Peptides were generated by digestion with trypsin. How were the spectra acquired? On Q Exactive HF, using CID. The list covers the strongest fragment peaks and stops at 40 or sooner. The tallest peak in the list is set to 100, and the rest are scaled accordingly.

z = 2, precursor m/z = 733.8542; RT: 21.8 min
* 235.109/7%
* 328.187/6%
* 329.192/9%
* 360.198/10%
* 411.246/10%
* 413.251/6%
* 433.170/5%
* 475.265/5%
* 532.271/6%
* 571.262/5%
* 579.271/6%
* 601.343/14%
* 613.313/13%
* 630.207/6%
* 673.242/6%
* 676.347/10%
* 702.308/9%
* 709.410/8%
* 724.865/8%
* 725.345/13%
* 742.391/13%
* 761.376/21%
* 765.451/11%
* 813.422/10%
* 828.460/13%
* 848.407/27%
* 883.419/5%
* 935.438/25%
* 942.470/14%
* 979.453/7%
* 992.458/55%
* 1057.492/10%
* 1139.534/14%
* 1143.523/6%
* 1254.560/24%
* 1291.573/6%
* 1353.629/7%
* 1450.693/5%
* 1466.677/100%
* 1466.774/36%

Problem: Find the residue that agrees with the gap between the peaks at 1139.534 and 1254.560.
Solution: The spacing comes out at 115.026. That corresponds to aspartate (D), residue mass 115.027.

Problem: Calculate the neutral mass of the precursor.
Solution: Neutral mass = 2 × (m/z − 1.00728) = 1465.694 Da.

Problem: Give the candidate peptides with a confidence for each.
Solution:
1) IVDFGSSC(+57.02)QLGQR, 0.99

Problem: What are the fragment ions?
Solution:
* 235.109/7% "unassigned"
* 328.187/6% "b3+"
* 329.192/9% "unassigned"
* 360.198/10% "y3+"
* 411.246/10% "unassigned"
* 413.251/6% "unassigned"
* 433.170/5% "unassigned"
* 475.265/5% "unassigned"
* 532.271/6% "b5+"
* 571.262/5% "unassigned"
* 579.271/6% "unassigned"
* 601.343/14% "y5+"
* 613.313/13% "unassigned"
* 630.207/6% "unassigned"
* 673.242/6% "unassigned"
* 676.347/10% "unassigned"
* 702.308/9% "unassigned"
* 709.410/8% "unassigned"
* 724.865/8% "unassigned"
* 725.345/13% "p-NH3++"
* 742.391/13% "unassigned"
* 761.376/21% "y6+"
* 765.451/11% "unassigned"
* 813.422/10% "unassigned"
* 828.460/13% "unassigned"
* 848.407/27% "y7+"
* 883.419/5% "unassigned"
* 935.438/25% "y8+"
* 942.470/14% "unassigned"
* 979.453/7% "unassigned"
* 992.458/55% "y9+"
* 1057.492/10% "unassigned"
* 1139.534/14% "y10+"
* 1143.523/6% "unassigned"
* 1254.560/24% "y11+"
* 1291.573/6% "unassigned"
* 1353.629/7% "y12+"
* 1450.693/5% "unassigned"
* 1466.677/100% "unassigned"
* 1466.774/36% "unassigned"

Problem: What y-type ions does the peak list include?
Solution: y3, y5, y6, y7, y8, y9, y10, y11 and y12.

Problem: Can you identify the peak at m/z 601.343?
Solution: The ion at m/z 601.343 is y5+, corresponding to the last 5 residues (QLGQR), charge 1+.

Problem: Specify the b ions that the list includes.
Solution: b3 and b5.

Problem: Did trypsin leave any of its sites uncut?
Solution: No missed cleavages.